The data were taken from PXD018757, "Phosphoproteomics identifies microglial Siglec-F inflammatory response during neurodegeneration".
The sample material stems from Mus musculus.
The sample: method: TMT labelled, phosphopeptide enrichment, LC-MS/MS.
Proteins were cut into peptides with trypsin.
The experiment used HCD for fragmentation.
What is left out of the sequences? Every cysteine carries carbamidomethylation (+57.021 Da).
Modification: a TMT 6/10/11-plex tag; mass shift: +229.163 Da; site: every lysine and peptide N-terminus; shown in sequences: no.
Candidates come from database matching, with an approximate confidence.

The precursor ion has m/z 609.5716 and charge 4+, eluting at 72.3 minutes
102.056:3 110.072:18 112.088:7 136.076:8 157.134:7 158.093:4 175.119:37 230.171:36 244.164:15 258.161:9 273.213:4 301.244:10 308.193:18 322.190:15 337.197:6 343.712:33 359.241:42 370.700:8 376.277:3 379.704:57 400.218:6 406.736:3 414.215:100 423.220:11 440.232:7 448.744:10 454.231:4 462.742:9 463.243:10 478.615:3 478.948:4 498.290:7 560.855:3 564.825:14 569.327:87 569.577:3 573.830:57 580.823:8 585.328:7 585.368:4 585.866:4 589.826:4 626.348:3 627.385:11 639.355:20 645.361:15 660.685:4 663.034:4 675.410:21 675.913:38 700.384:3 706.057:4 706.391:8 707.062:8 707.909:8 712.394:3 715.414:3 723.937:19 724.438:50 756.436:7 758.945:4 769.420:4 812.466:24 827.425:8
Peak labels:
mz,ion
175.12,y1
359.24,y3
715.41,y7
812.47,y8
406.74,y8(2+)
585.37,y9(2+)
258.16,b2(2+)
322.19,b3(2+)
379.70,b4(2+)
158.09,y1-NH3
498.29,b2-NH3
626.35,b3-NH3
370.70,b4-H2O(2+)
827.43,b5-H3PO4
414.22,b5-H3PO4(2+)
462.74,b6-H3PO4(2+)
454.23,int(PGALD)
102.06,immonium E
112.09,immonium R-NH3
230.17,whole tag
463.24,b6-H3PO4(2+) isotope
585.87,y9(2+) isotope
Interpretation: REQDS[Phospho]PPM[Oxidation]KPGALDAIR
Chance of being right: 0.99
Also possible: none
Formula: C95[13C]8H174N27[15N]2O34PS
Monoisotopic mass: 2434.2445 Da
Cleavages seen: 8 of 16
Protein: Reticulon-1 (Rtn1, Q8K0T0)
Precursor neutral mass: 2434.257 Da